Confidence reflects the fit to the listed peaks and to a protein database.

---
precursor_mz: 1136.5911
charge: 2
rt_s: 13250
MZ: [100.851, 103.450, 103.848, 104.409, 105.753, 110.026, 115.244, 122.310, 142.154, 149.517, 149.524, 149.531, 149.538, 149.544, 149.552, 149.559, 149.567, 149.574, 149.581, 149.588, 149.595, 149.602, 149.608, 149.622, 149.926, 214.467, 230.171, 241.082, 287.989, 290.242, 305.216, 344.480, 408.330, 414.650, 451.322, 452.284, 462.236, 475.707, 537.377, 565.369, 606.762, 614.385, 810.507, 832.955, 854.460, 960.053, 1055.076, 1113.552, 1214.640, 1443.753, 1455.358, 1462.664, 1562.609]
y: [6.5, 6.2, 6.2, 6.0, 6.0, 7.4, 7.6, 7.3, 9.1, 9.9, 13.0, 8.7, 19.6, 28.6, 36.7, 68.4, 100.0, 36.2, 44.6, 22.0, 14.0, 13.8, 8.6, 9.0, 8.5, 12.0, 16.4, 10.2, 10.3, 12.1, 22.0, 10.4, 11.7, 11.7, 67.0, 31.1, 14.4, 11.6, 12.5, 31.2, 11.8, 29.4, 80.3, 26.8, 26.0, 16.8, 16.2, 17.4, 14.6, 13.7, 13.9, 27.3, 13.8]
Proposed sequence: (tmtpro)-FISSN(deam)GSDFSDPVYK(tmtpro) (fairly high, 95%)
Precursor mass error: +5.3 ppm
Bonds covered: 6 of 14
Organism: Mus musculus
Fragment assignments: 451.322 = y1, 614.385 = y2, 810.507 = y4, 452.284 = b1, 565.369 = b2, 854.460 = b5, 1462.664 = b11, 537.377 = a2, 305.216 = whole tag

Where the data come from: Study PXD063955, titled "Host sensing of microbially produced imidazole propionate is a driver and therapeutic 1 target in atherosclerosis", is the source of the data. The specimen is from Mus musculus. The proteins underwent trypsin digestion. Instrument: Orbitrap Fusion (fragmentation by HCD).